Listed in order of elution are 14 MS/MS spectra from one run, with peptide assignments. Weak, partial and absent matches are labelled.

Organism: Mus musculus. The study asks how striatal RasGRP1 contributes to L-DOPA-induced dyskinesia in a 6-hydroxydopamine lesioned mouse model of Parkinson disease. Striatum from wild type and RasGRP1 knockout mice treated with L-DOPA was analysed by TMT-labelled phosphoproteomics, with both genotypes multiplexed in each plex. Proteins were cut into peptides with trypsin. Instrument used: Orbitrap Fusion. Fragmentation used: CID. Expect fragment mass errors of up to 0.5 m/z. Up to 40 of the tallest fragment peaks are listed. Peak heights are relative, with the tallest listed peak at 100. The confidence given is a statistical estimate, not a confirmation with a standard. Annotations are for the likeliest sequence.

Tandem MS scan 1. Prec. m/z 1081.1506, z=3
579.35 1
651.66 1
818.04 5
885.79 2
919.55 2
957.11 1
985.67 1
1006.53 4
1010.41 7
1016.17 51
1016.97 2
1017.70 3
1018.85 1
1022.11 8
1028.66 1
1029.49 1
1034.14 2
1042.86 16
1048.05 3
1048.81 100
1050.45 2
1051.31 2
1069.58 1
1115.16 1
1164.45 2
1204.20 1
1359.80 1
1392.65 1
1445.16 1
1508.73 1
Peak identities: 1164.45: b17-H3PO4++ | 1017.70: a5+ | 1042.86: b15-H2O++ or b15-NH3++ | 1048.81: parent-H3PO4+++
Assignment: [TMT6plex]-EK[TMT6plex]AEEEGGS[Phospho]EEEGSDRS[Phospho]PQESK[TMT6plex] (40%); alternatively [TMT6plex]-EK[TMT6plex]AEEEGGSEEEGS[Phospho]DRS[Phospho]PQESK[TMT6plex] (20%); alternatively [TMT6plex]-EK[TMT6plex]AEEEGGS[Phospho]EEEGSDRSPQES[Phospho]K[TMT6plex] (10%); alternatively [TMT6plex]-EK[TMT6plex]AEEEGGSEEEGSDRS[Phospho]PQES[Phospho]K[TMT6plex] (10%)
Positional isomers that this scan does not fully resolve.

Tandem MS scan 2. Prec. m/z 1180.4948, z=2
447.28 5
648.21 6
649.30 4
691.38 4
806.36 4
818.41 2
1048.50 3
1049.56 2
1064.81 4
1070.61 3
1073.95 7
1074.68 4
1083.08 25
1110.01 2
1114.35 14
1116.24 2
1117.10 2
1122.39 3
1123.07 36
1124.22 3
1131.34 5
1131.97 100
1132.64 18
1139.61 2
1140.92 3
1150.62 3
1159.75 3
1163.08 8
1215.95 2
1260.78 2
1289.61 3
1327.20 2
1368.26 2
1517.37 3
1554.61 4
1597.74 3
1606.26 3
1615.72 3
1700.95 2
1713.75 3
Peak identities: 447.28: y2+ +AK[TMT6plex] | 691.38: y4+ +ED | 806.36: y5+ +D | 1048.50: y7+ +IE | 648.21: b4+ | 1131.34: b8+ | 1554.61: b11+ +T[Phospho]IE | 818.41: b6-H3PO4+ | 1114.35: b8-NH3+ | 1131.97: parent-H3PO4++ | 1049.56: y7+ isotope
Assignment: [TMT6plex]-ESSDS[Phospho]TNTT[Phospho]IEDEDAK[TMT6plex] (30%); alternatively [TMT6plex]-ESSDST[Phospho]NTT[Phospho]IEDEDAK[TMT6plex] (20%); alternatively [TMT6plex]-ESSDS[Phospho]TNT[Phospho]TIEDEDAK[TMT6plex] (10%); alternatively [TMT6plex]-ESSDSTNT[Phospho]T[Phospho]IEDEDAK[TMT6plex] (10%)
Positional isomers that this scan does not fully resolve.

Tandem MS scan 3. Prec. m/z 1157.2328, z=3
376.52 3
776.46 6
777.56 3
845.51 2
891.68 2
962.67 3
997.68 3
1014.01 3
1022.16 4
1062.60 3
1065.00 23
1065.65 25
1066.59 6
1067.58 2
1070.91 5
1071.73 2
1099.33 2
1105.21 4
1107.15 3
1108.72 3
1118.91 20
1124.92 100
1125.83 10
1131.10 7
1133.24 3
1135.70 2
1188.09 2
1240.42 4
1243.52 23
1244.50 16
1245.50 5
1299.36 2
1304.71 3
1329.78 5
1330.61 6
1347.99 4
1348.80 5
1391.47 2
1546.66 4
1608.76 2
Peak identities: 376.52: y1+ +K[TMT6plex] | 776.46: y5+ | 891.68: y6+ +D | 962.67: y7+ +A | 1329.78: y11+ | 1065.00: y16++ | 845.51: b7+ | 1347.99: b22++ | 1243.52: b11-H3PO4+ | 997.68: b15-H2O++ | 1022.16: b16-H3PO4++ | 1124.92: parent-H3PO4+++ | 777.56: y5+ isotope | 1244.50: b11-H3PO4+ isotope
Assignment: [TMT6plex]-AEGAGTEEEGT[Phospho]PK[TMT6plex]ESEPQAAADATEVK[TMT6plex] (65%); alternatively [TMT6plex]-AEGAGTEEEGTPK[TMT6plex]ES[Phospho]EPQAAADATEVK[TMT6plex] (15%); alternatively [TMT6plex]-AEGAGT[Phospho]EEEGTPK[TMT6plex]ESEPQAAADATEVK[TMT6plex] (10%)
Positional isomers that this scan does not fully resolve.

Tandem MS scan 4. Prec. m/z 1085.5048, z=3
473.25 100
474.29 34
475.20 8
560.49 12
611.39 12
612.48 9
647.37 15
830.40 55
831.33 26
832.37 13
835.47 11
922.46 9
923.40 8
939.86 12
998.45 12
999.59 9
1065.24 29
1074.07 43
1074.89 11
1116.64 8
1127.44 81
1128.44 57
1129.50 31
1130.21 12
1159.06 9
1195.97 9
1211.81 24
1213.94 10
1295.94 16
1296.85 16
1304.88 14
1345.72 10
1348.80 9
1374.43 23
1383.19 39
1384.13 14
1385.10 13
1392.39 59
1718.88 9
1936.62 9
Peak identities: 473.25: y2+ +PK[TMT6plex] | 560.49: y3+ +S | 647.37: y4+ +S | 835.47: y6+ +ST | 922.46: y7+ +S | 830.40: b6+ | 998.45: b8+ +PA | 1127.44: b9+ +E | 1304.88: b25++ | 474.29: y2+ isotope | 831.33: b6+ isotope | 999.59: b8+ isotope | 1128.44: b9+ isotope
Assignment: [TMT6plex]-EAAEAEPAEPSS[Phospho]PAAEAEGASASSTSSPK[TMT6plex] (40%); alternatively [TMT6plex]-EAAEAEPAEPSSPAAEAEGAS[Phospho]ASSTSSPK[TMT6plex] (35%); alternatively [TMT6plex]-EAAEAEPAEPSSPAAEAEGASAS[Phospho]STSSPK[TMT6plex] (5%)
Positional isomers that this scan does not fully resolve.

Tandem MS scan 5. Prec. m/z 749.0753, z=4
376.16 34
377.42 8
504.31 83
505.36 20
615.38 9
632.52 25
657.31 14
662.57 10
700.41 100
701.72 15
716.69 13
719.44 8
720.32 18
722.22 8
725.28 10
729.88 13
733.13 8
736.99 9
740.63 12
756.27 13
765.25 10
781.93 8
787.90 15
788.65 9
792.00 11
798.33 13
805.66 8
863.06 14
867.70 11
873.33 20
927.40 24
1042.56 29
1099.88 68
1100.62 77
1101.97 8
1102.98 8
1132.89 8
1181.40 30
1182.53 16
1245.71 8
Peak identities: 376.16: y1+ +K[TMT6plex] | 504.31: y2+ +Q | 632.52: y3+ +Q | 805.66: b9++ | 863.06: b10++ +D | 927.40: b11++ +E | 1042.56: b13++ +DD | 1099.88: b14++ +D | 1181.40: b15++ +Y | 1245.71: b16++ +Q | 615.38: y3-NH3+ | 792.00: y11-H3PO4++ | 756.27: b9-H3PO4++ | 1132.89: b15-H3PO4++ | 505.36: y2+ isotope
Assignment: [TMT6plex]-K[TMT6plex]SLDS[Phospho]DES[Phospho]EDEDDDYQQK[TMT6plex] (55%); alternatively [TMT6plex]-K[TMT6plex]S[Phospho]LDSDES[Phospho]EDEDDDYQQK[TMT6plex] (35%); alternatively [TMT6plex]-K[TMT6plex]S[Phospho]LDS[Phospho]DESEDEDDDYQQK[TMT6plex] (10%)
Positional isomers that this scan does not fully resolve.

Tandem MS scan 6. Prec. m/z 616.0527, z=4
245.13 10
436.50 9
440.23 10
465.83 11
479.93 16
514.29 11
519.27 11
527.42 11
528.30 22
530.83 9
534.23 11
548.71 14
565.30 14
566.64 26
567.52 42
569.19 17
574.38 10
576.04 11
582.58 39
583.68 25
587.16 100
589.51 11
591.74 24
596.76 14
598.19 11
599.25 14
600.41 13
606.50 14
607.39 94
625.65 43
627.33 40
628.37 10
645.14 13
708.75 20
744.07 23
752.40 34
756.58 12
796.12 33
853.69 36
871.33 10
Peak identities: 440.23: y4+ | 607.39: y5+ +S[Phospho] | 708.75: y13++ | 752.40: y14++ +S | 796.12: y15++ +S | 853.69: y16++ +D | 528.30: b4+ | 627.33: b5+ +V | 756.58: b6+ +E | 606.50: b11-H2O++ or y17-H2O+++ | 871.33: b7+ or b16++ | 591.74: parent-H3PO4++++ | 628.37: b5+ isotope
Assignment: [TMT6plex]-LGGAVEDSSSPPSTLNLS[Phospho]GAHR (35%); alternatively [TMT6plex]-LGGAVEDSSS[Phospho]PPSTLNLSGAHR (20%); alternatively [TMT6plex]-LGGAVEDSSSPPS[Phospho]TLNLSGAHR (15%); alternatively [TMT6plex]-LGGAVEDSSSPPST[Phospho]LNLSGAHR (10%)
Positional isomers that this scan does not fully resolve.

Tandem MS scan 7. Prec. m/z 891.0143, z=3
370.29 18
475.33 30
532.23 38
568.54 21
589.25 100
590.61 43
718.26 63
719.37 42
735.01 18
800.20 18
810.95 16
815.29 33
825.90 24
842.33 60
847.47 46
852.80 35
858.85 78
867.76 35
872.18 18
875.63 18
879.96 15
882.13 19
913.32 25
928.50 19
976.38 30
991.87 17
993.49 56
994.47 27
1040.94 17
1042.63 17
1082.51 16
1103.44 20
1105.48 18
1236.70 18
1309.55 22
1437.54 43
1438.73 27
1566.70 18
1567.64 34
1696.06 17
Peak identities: 475.33: y5+ | 532.23: y6+ +G | 589.25: y7+ +G | 718.26: y8+ +E | 847.47: y9+ +E | 976.38: y10+ +E | 1105.48: y11+ +E | 1437.54: b11+ | 1566.70: b12+ +E | 913.32: b14++ +EE | 735.01: b12-H3PO4++ | 928.50: b15-H3PO4++ | 858.85: parent-H3PO4+++ | 1438.73: b11+ isotope
Assignment: [TMT6plex]-AGPLGGS[Phospho]S[Phospho]YEEEEEEEGGGGGER (50%); alternatively [TMT6plex]-AGPLGGS[Phospho]SY[Phospho]EEEEEEEGGGGGER (20%); alternatively [TMT6plex]-AGPLGGSS[Phospho]Y[Phospho]EEEEEEEGGGGGER (20%)
Positional isomers that this scan does not fully resolve.

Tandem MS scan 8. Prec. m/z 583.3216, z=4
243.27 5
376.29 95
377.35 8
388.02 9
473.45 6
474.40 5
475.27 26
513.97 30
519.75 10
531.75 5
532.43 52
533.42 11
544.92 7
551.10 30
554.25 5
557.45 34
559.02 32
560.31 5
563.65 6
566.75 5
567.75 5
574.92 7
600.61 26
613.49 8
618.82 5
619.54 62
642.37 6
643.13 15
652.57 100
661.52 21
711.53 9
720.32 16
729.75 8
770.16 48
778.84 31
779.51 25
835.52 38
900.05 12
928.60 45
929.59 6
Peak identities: 376.29: y1+ +K[TMT6plex] | 475.27: y2+ +V | 532.43: y3+ +G | 661.52: y4+ +E | 388.02: y5++ +L | 642.37: b7++ | 778.84: b10++ +SSV | 835.52: b11++ +L | 900.05: b12++ +E | 928.60: b13++ +G | 720.32: b9-H2O++ | 770.16: b10-H2O++ | 559.02: parent-H3PO4++++ | 377.35: y1+ isotope | 533.42: y3+ isotope
Assignment: [TMT6plex]-MSK[TMT6plex]S[Phospho]PVDSSVLEGVK[TMT6plex] (45%); alternatively [TMT6plex]-MSK[TMT6plex]SPVDS[Phospho]SVLEGVK[TMT6plex] (25%); alternatively [TMT6plex]-MSK[TMT6plex]SPVDSS[Phospho]VLEGVK[TMT6plex] (20%); alternatively [TMT6plex]-MS[Phospho]K[TMT6plex]SPVDSSVLEGVK[TMT6plex] (5%)
Positional isomers that this scan does not fully resolve.

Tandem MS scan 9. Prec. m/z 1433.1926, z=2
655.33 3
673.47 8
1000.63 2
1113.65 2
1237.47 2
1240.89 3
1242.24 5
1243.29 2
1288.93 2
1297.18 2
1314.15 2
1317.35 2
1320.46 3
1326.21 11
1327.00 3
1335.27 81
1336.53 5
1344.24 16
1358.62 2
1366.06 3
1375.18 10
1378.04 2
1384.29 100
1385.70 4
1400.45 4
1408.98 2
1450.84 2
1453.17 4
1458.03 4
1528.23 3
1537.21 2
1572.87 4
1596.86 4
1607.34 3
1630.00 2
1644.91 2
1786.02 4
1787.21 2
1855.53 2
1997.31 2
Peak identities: 673.47: y4+ | 1000.63: y7+ +VID | 1113.65: y8+ +L | 1528.23: y10+ +GK[TMT6plex] | 1786.02: y12+ +EE | 655.33: y4-H2O+ | 1320.46: b10-H2O+ | 1384.29: parent-H3PO4++ | 1787.21: y12+ isotope
Assignment: [TMT6plex]-GS[Phospho]AEGS[Phospho]SDEEGK[TMT6plex]LVIDEPAK[TMT6plex] (30%); alternatively [TMT6plex]-GS[Phospho]AEGSS[Phospho]DEEGK[TMT6plex]LVIDEPAK[TMT6plex] (30%); alternatively [TMT6plex]-GSAEGS[Phospho]S[Phospho]DEEGK[TMT6plex]LVIDEPAK[TMT6plex] (25%)
Positional isomers that this scan does not fully resolve.

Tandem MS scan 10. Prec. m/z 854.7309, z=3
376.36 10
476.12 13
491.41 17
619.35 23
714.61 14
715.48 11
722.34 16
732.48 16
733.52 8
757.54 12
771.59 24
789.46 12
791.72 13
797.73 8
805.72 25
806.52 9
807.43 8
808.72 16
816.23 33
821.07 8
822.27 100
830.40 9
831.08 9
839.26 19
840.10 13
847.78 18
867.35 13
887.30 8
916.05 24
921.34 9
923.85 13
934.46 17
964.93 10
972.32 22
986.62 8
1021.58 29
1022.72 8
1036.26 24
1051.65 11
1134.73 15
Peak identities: 376.36: y1+ +K[TMT6plex] | 491.41: y2+ +D | 619.35: y3+ +Q | 732.48: y4+ +L | 934.46: y6+ +SD | 1021.58: y7+ +S | 1134.73: y8+ +L | 757.54: y11++ +SYE | 771.59: b10++ | 916.05: b13++ +SSD | 972.32: b14++ +L | 830.40: y5-NH3+ | 722.34: b10-H3PO4++ | 822.27: parent-H3PO4+++ | 733.52: y4+ isotope | 1022.72: y7+ isotope
Assignment: [TMT6plex]-S[Phospho]RSLS[Phospho]ESYELSSDLQDK[TMT6plex] (25%); alternatively [TMT6plex]-SRS[Phospho]LS[Phospho]ESYELSSDLQDK[TMT6plex] (20%); alternatively [TMT6plex]-S[Phospho]RS[Phospho]LSESYELSSDLQDK[TMT6plex] (20%); alternatively [TMT6plex]-S[Phospho]RSLSES[Phospho]YELSSDLQDK[TMT6plex] (5%)
Positional isomers that this scan does not fully resolve.

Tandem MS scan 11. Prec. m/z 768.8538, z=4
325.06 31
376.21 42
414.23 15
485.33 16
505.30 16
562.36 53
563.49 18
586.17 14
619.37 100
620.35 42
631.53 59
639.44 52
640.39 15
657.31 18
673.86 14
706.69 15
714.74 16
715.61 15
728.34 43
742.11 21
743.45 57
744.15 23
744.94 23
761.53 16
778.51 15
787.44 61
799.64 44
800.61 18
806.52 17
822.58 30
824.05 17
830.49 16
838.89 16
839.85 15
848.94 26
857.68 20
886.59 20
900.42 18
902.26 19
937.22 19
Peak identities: 376.21: y1+ +K[TMT6plex] | 505.30: y2+ +E | 562.36: y3+ +G | 619.37: y4+ +G | 631.53: y12++ | 743.45: y14++ +GS[Phospho] | 937.22: y19++ | 414.23: b5+ | 485.33: b6+ +A | 586.17: b7+ +T | 657.31: b8+ +A | 728.34: b9+ +A | 742.11: b19-H2O++ | 822.58: y16++ or b21++ | 857.68: b22-H3PO4++ or y17++ | 563.49: y3+ isotope | 620.35: y4+ isotope
Assignment: [Acetyl]-AASAAATAAASAATAASAASGS[Phospho]PGSGEGSAGGEK[TMT6plex] (65%); alternatively [Acetyl]-AASAAATAAASAATAASAAS[Phospho]GSPGSGEGSAGGEK[TMT6plex] (10%); alternatively [Acetyl]-AASAAATAAASAATAASAASGSPGS[Phospho]GEGSAGGEK[TMT6plex] (5%); alternatively [Acetyl]-AASAAATAAASAATAASAASGSPGSGEGS[Phospho]AGGEK[TMT6plex] (5%)
Positional isomers that this scan does not fully resolve.

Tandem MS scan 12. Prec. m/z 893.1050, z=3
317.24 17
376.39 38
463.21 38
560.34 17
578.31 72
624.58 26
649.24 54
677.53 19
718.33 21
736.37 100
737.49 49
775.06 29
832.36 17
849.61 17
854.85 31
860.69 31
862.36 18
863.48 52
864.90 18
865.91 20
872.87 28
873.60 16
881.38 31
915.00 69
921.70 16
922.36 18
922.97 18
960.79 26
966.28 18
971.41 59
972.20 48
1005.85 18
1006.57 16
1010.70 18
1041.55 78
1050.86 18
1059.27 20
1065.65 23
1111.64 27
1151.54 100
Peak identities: 376.39: y1+ +K[TMT6plex] | 463.21: y2+ +S | 578.31: y3+ +D | 649.24: y4+ +A | 736.37: y5+ +S | 849.61: y6+ +L | 1111.64: y8+ +DF | 317.24: b1+ +[TMT6plex]-S | 624.58: b4+ +PPL | 881.38: b7+ +LGS | 1010.70: b8+ +E | 915.00: b14++ | 1050.86: b17++ +LSA | 1151.54: b19++ +DS | 560.34: y3-H2O+ | 718.33: y5-H2O+ | 863.48: b7-H2O+ | 775.06: b12-H2O++ | 865.91: b14-H3PO4++ | 966.28: b16-H3PO4++ | 1005.85: b16-H2O++ | 1041.55: b17-H2O++ | 1059.27: b18-H3PO4++ | 832.36: b13-H2O++ or y6-NH3+ | 922.36: b15-H3PO4++ or y15-H3PO4++ | 971.41: b15++ or y15++ | 860.69: parent-H3PO4+++
Assignment: [TMT6plex]-SPPLLGSES[Phospho]PYEDFLSADSK[TMT6plex] (98%)
Stretches of unproven order: P2-L4, L5-S7, S9-E12, D13-F14

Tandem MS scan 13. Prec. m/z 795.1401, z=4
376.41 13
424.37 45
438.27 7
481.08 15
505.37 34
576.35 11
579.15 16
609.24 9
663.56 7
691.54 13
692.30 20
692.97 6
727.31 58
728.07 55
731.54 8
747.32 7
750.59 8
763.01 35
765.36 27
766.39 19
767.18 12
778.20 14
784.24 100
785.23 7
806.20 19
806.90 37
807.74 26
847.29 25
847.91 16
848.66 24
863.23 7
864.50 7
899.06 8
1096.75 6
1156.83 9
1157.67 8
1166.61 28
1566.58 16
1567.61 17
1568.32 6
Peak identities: 376.41: y1+ +K[TMT6plex] | 505.37: y2+ +E | 576.35: y3+ +A | 663.56: y4+ +S | 750.59: y5+ +S | 847.29: y6+ +P | 424.37: y6++ | 481.08: y7++ +I | 1156.83: y9+ +PV | 579.15: y9++ | 806.90: y14++ | 863.23: y15++ +L | 727.31: b11++ | 1566.58: b12+ +L | 784.24: b12++ | 1157.67: y9+ isotope | 1567.61: b12+ isotope
Assignment: [TMT6plex]-GS[Phospho]GS[Phospho]VDETLFALPAASEPVIPSSAEK[TMT6plex] (35%); alternatively [TMT6plex]-GSGS[Phospho]VDET[Phospho]LFALPAASEPVIPSSAEK[TMT6plex] (30%); alternatively [TMT6plex]-GS[Phospho]GSVDET[Phospho]LFALPAASEPVIPSSAEK[TMT6plex] (25%)
Positional isomers that this scan does not fully resolve.

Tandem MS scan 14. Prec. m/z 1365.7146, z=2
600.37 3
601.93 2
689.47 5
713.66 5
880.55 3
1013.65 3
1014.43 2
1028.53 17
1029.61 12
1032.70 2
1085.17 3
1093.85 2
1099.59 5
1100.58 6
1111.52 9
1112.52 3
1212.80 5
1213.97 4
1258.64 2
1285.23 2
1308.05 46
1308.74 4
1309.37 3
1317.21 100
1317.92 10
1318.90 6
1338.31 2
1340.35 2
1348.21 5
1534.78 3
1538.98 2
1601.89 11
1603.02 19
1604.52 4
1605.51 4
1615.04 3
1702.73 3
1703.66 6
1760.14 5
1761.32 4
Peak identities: 689.47: y4+ | 1099.59: y8+ | 1212.80: y9+ +L | 1601.89: y12+ +PEY | 1760.14: y14+ +GT | 880.55: y14++ | 1702.73: b12+ | 600.37: b3-H3PO4+ | 1111.52: b7-H2O+ | 1028.53: y7+ or b6+ | 1317.21: parent-H3PO4++ | 1112.52: b7-H2O+ isotope | 1213.97: y9+ isotope | 1761.32: y14+ isotope
Assignment: [TMT6plex]-TWT[Phospho]LC[Carbamidomethyl]GTPEYLAPEIILSK[TMT6plex] (50%); alternatively [TMT6plex]-T[Phospho]WTLC[Carbamidomethyl]GTPEYLAPEIILSK[TMT6plex] (30%); alternatively [TMT6plex]-TWTLC[Carbamidomethyl]GT[Phospho]PEYLAPEIILSK[TMT6plex] (15%)
Positional isomers that this scan does not fully resolve.